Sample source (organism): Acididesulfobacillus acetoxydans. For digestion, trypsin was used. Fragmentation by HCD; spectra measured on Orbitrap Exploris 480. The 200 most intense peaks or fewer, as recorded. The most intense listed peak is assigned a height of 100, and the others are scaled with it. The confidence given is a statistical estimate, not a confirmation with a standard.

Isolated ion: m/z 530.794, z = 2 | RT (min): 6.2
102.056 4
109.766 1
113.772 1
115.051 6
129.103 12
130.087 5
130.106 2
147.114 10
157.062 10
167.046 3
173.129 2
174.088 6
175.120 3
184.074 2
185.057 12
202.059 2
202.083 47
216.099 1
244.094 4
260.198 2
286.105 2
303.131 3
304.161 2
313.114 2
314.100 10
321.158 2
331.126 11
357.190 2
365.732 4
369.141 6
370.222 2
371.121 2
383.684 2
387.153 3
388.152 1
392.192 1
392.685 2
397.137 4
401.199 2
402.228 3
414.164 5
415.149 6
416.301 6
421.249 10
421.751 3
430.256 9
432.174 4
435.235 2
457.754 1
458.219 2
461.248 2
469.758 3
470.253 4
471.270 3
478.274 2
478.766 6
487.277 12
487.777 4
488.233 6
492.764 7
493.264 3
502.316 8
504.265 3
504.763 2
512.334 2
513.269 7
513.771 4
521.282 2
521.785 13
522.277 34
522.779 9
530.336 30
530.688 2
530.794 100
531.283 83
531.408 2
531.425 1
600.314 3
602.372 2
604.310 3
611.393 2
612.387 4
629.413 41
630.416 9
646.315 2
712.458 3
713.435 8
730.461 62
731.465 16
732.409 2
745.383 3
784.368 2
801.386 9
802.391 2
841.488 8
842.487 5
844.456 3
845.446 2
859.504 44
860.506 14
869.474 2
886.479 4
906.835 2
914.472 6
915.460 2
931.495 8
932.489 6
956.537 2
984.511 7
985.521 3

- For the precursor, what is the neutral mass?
  Result 1059.573 Da; calc: (m/z − 1.00728) × 2.

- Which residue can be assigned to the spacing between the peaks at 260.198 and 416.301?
  The observed gap, 156.103, agrees with the residue mass of arginine (R), 156.101.

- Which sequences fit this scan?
  SNETVNRIK
Confidence in the match: 99%

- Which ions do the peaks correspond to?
  imm. E at 102.06 | y1-H2O at 129.10 | y1-NH3 at 130.09 | y1-H2O isotope at 130.11 | y1 at 147.11 | a2 at 174.09 | b2-H2O at 184.07 | b2-NH3 at 185.06 | b2 at 202.08 | int(NE-CO) at 216.10 | int(NE) at 244.09 | y2 at 260.20 | a3 at 303.13 | b3-H2O at 313.11 | b3-NH3 at 314.10 | b3 at 331.13 | y6^2+ at 365.73 | int(VNR) at 370.22 | b7-H2O^2+ at 392.19 | b7-NH3^2+ at 392.69 | b7^2+ at 401.20 | b4-H2O at 414.16 | b4-NH3 at 415.15 | y3 at 416.30 | y7-H2O^2+ at 421.25 | y7-H2O^2+ isotope at 421.75 | y7^2+ at 430.26 | b4 at 432.17 | int(TVNR) at 471.27 | y8-H2O^2+ at 478.27 | y8-NH3^2+ at 478.77 | y8^2+ at 487.28 | y8^2+ isotope at 487.78 | y4-H2O at 512.33 | prec-H2O^2+ at 521.79 | prec-NH3^2+ at 522.28 | prec-NH3^2+ isotope at 522.78 | prec^2+ at 530.79 | y5-NH3 at 612.39 | y5 at 629.41 | y5 isotope at 630.42 | y6-NH3 at 713.44 | y6 at 730.46 | y6 isotope at 731.47 | b7-NH3 at 784.37 | b7 at 801.39 | b7 isotope at 802.39 | y7-H2O at 841.49 | y7-H2O isotope at 842.49 | y7 at 859.50 | y7 isotope at 860.51 | a8 at 886.48 | b8 at 914.47

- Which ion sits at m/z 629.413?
  It is y5 at m/z 629.413: the last 5 residues (VNRIK), charge 1+.

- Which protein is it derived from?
  CO dehydrogenase flavoprotein-like, FAD-binding, subdomain 2 (DEACI_0106, A0A8S0VVH4), residues 2 to 10.

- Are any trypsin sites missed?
  1, namely after R7.